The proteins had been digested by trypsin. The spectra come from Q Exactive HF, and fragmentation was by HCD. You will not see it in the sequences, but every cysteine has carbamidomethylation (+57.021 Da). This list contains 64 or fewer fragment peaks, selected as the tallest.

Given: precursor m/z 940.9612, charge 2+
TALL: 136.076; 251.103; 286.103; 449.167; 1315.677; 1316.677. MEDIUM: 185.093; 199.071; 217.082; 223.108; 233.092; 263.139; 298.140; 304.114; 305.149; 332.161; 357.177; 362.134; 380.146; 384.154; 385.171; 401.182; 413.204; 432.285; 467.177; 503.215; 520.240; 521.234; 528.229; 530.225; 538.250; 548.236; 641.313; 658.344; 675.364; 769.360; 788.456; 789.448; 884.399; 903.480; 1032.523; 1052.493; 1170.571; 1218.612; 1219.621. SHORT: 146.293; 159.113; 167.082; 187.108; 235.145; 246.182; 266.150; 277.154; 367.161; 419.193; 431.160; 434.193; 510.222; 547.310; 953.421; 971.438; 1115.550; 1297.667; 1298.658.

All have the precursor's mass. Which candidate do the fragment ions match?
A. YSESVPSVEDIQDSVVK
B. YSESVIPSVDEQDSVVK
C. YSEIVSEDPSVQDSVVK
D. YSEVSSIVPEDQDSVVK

Choice A (YSESVPSVEDIQDSVVK). Matches (b and y ions) = 13 for A, 9 for B, 6 for C and 9 for D.

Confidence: very strong
Peak identities: 136.076 (immonium Y) | 159.113 (internal SV-CO) | 167.082 (internal PS-H2O) | 185.093 (internal PS) | 187.108 (internal SV) | 199.071 (internal SE-H2O) | 217.082 (internal SE) | 223.108 (a2) | 233.092 (b2-H2O) | 246.182 (y2) | 251.103 (b2) | 286.103 (internal SES-H2O) | 304.114 (internal SES) | 357.177 (internal DIQ) | 362.134 (b3-H2O) | 380.146 (b3) | 413.204 (internal ESVP) | 432.285 (y4) | 449.167 (b4-H2O) | 467.177 (b4) | 528.229 (internal PSVED) | 547.310 (y5) | 548.236 (b5-H2O) | 641.313 (internal PSVEDI) | 658.344 (y12^2) | 675.364 (y6) | 788.456 (y7) | 903.480 (y8) | 1032.523 (y9) | 1218.612 (y11) | 1219.621 (y11 isotope) | 1297.667 (y12-H2O) | 1298.658 (y12-NH3) | 1315.677 (y12) | 1316.677 (y12 isotope)